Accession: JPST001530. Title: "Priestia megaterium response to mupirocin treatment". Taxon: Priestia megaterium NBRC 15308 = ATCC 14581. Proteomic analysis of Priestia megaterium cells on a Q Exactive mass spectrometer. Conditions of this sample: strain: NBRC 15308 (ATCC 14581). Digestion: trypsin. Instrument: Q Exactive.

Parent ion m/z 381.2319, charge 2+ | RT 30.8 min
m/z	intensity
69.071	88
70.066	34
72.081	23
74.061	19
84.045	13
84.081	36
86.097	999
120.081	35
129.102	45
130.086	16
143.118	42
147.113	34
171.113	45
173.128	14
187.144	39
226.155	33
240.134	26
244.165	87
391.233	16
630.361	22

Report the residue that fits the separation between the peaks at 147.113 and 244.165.
For a gap of 97.052, the match is proline (P), with residue mass 97.053.

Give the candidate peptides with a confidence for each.
#1 IGTVFPK (prob. 0.98)

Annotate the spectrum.
ion	m/z
Imm-P	70.066
Imm-V	72.081
Imm-T	74.061
Imm-K-NH3	84.081
Imm-L/I	86.097
Imm-F	120.081
y1-H2O	129.102
y1-NH3	130.086
a2	143.118
y1	147.113
b2	171.113
y2-H2O	226.155
y2	244.165
y3	391.233
y6-H2O	630.361

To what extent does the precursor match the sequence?
The m/z should be 381.2314 in theory, so the error is +1.2 ppm.

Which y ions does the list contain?
y1, y2 and y3.

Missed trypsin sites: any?
It has none.

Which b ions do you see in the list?
b2.